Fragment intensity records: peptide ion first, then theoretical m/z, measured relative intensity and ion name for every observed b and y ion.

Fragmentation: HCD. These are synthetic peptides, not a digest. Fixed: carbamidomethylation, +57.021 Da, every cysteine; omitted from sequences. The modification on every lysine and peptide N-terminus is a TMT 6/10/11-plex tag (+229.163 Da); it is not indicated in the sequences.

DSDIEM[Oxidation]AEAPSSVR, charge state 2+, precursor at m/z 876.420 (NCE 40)
```
- 175.119|39 y1
- 274.187|7 y2
- 345.197|32 b1
- 361.219|6 y3
- 432.229|8 b2
- 448.251|2 y4
- 545.304|18 y5
- 547.256|100 b3
- 616.341|47 y6
- 660.340|27 b4
- 745.384|8 y7
- 789.383|32 b5
- 816.421|14 y8
- 936.418|2 b6
- 1007.455|1 b7
- 1136.498|3 b8
- 1207.535|2 b9
```

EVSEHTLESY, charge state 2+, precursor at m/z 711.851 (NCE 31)
```
- 182.081|8 y1
- 269.113|10 y2
- 359.213|7 b1
- 406.211|73 b5^2
- 456.735|100 b6^2
- 458.281|12 b2
- 511.240|1 y4
- 513.277|21 b7^2
- 545.313|8 b3
- 577.798|55 b8^2
- 621.314|20 b9^2
- 674.356|76 b4
- 749.346|2 y6
- 811.415|28 b5
- 912.462|13 b6
- 1025.547|2 b7
- 1154.589|3 b8
```

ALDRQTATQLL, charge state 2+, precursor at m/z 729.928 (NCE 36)
```
- 132.102|8 y1
- 245.186|12 y2
- 301.207|16 b1
- 373.245|1 y3
- 407.243|4 b5^2
- 414.291|9 b2
- 457.766|7 b6^2
- 493.285|8 b7^2
- 529.318|34 b3
- 543.809|17 b8^2
- 607.838|100 b9^2
- 664.380|36 b10^2
- 685.419|4 b4
- 813.478|1 b5
- 914.526|4 b6
- 930.537|17 y8
- 985.563|3 b7
- 1045.564|4 y9
- 1086.610|6 b8
- 1158.648|5 y10
- 1214.669|6 b9
```

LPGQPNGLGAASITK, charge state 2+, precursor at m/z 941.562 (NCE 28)
```
- 343.254|100 b1
- 376.276|16 y1
- 440.307|3 b2
- 477.323|20 y2
- 497.328|6 b3
- 590.407|6 y3
- 625.387|40 b4
- 629.372|16 y11^2
- 677.440|13 y4
- 693.401|1 y12^2
- 748.477|10 y5
- 770.438|77 y14^2
- 819.514|5 y6
- 836.483|3 b6
- 876.535|22 y7
- 893.504|2 b7
- 989.619|3 y8
- 1006.588|5 b8
- 1046.641|6 y9
- 1063.610|2 b9
- 1134.647|2 b10
- 1160.684|2 y10
- 1205.684|2 b11
- 1257.736|26 y11
- 1292.716|2 b12
- 1385.795|1 y12
- 1405.800|1 b13
- 1506.848|1 b14
- 1539.869|20 y14
```

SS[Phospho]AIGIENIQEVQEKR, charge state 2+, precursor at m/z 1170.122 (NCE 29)
```
- 175.119|45 y1
- 317.202|15 b1
- 484.201|38 b2
- 532.377|70 y2
- 555.238|20 b3
- 661.419|22 y3
- 668.322|100 b4
- 725.343|26 b5
- 789.478|32 y4
- 836.465|29 y12^2
- 838.427|34 b6
- 888.546|37 y5
- 893.007|20 y13^2
- 928.526|54 y14^2
- 967.470|27 b7
- 1017.589|20 y6
- 1081.513|12 b8
- 1083.066|12 b15^2
- 1145.648|22 y7
- 1258.732|12 y8
- 1372.775|33 y9
- 1501.817|17 y10
- 1671.923|24 y12
```

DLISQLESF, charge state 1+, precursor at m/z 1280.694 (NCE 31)
```
- 345.197|32 b1
- 458.281|66 b2
- 571.365|92 b3
- 623.304|1 y5
- 658.397|44 b4
- 786.456|100 b5
- 899.540|72 b6
- 1028.583|86 b7
- 1115.615|30 b8
```

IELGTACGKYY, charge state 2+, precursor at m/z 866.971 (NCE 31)
```
- 343.254|61 b1
- 472.297|100 b2
- 585.381|44 b3
- 642.402|23 b4
- 694.902|94 b9^2
- 702.402|13 y3
- 743.450|30 b5
- 759.424|28 y4
- 776.434|85 b10^2
- 814.487|26 b6
- 919.455|47 y5
- 974.518|21 b7
- 990.492|44 y6
- 1031.539|7 b8
- 1091.539|26 y7
- 1148.561|90 y8
- 1261.645|57 y9
- 1390.687|88 y10
```

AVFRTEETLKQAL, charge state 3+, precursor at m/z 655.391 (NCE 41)
```
- 301.207|63 b1
- 352.226|31 b4^2
- 400.276|100 b2
- 401.273|16 y5^2
- 402.750|26 b5^2
- 467.271|44 b6^2
- 531.793|13 b7^2
- 547.344|46 b3
- 782.948|7 y11^2
- 817.488|14 b10^2
- 832.483|19 y12^2
- 902.587|12 y6
- 1062.578|7 b7
- 1261.720|6 y9
```

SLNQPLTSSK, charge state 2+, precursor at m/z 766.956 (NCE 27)
```
- 317.202|29 b1
- 376.276|21 y1
- 430.286|29 b2
- 463.308|14 y2
- 544.329|29 b3
- 550.340|21 y3
- 651.387|21 y4
- 672.388|100 b4
- 861.524|86 y6
- 882.525|7 b6
- 983.572|7 b7
- 989.583|7 y7
- 1103.626|14 y8
```

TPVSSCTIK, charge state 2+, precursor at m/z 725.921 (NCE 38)
```
- 331.218|100 b1
- 376.276|89 y1
- 489.360|17 y2
- 527.339|13 b3
- 560.815|12 y8^2
- 590.407|16 y3
- 614.371|9 b4
- 750.438|15 y4
- 837.470|17 y5
- 861.434|6 b6
- 924.502|35 y6
- 962.481|12 b7
- 1023.571|7 y7
- 1120.623|72 y8
```

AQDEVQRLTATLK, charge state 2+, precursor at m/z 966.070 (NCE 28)
```
- 301.207|10 b1
- 376.276|48 y1
- 429.266|6 b2
- 489.360|16 y2
- 544.293|43 b3
- 590.407|11 y3
- 629.906|15 y9^2
- 661.445|10 y4
- 673.335|7 b4
- 694.427|100 y10^2
- 721.894|5 b11^2
- 751.941|8 y11^2
- 762.492|5 y5
- 772.404|5 b5
- 778.436|17 b12^2
- 815.970|5 y12^2
- 875.576|10 y6
- 900.462|5 b6
- 1056.564|6 b7
- 1159.736|4 y8
- 1387.847|11 y10
- 1442.780|4 b11
- 1555.864|7 b12
```

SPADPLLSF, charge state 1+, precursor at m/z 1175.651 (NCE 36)
```
- 253.118|1 y2
- 317.202|33 b1
- 414.255|1 b2
- 485.292|11 b3
- 576.339|2 y5
- 600.319|100 b4
- 697.372|6 b5
- 810.456|9 b6
- 923.540|2 b7
```

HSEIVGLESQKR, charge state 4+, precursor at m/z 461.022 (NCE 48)
```
- 175.119|35 y1
- 184.118|36 b1^2
- 227.634|23 b2^2
- 266.692|1 y2^2
- 292.156|22 b3^2
- 330.721|2 y3^2
- 367.229|100 b1
- 374.237|20 y4^2
- 438.759|10 y5^2
- 454.261|58 b2
- 495.301|7 y6^2
- 523.811|43 y7^2
- 556.322|9 b11^3
- 573.346|23 y8^2
- 583.304|95 b3
- 629.888|2 y9^2
- 696.388|7 b4
- 747.467|3 y4
- 876.510|2 y5
- 989.594|6 y6
- 1046.616|3 y7
```

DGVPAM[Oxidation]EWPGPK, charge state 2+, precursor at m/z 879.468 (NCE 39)
```
- 345.197|22 b1
- 376.276|10 y1
- 402.219|47 b2
- 501.287|65 b3
- 530.350|16 y3
- 598.340|4 b4
- 627.403|100 y4
- 669.377|11 b5
- 813.482|13 y5
- 816.412|1 b6
- 942.525|3 y6
- 945.455|4 b7
- 1131.534|1 b8
```